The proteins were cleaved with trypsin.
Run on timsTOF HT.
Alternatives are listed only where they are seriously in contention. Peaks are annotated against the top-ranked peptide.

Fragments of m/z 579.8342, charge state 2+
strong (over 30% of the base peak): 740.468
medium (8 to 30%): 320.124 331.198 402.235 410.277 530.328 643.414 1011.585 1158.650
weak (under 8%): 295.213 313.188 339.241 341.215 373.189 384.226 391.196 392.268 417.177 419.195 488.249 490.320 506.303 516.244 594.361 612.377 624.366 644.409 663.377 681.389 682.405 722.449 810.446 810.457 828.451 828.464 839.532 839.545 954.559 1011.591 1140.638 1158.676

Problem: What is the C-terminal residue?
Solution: It is lysine (K).

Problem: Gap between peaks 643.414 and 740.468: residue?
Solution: The spacing comes out at 97.054. That corresponds to proline (P), residue mass 97.053.

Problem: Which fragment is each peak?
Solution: y3 +PSK at 331.198 | y4 +A at 402.235 | y5 +K at 530.328 | y6 +L at 643.414 | y7 +P at 740.468 | y8 +V at 839.532 | y9 +N(+0.98) at 954.559 | y10 +G at 1011.585 | y10^2 at 506.303 | b3 +FGN(+0.98) at 320.124 | b4 +V at 419.195 | b5 +P at 516.244 | b8 +LKA at 828.464 | y3-18 at 313.188 | y4-18 at 384.226 | y7-18 at 722.449 | b8-18 at 810.446 | a4 at 391.196 | a5 at 488.249 | p at 1158.650 | internal-PLK at 339.241 | internal-PLKA at 410.277 | internal-PLKAPS at 594.361

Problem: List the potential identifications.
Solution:
- FGN(+0.98)VPLKAPSK 99%

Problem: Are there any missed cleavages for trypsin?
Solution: Cleavage did not occur after K7; the total is 1.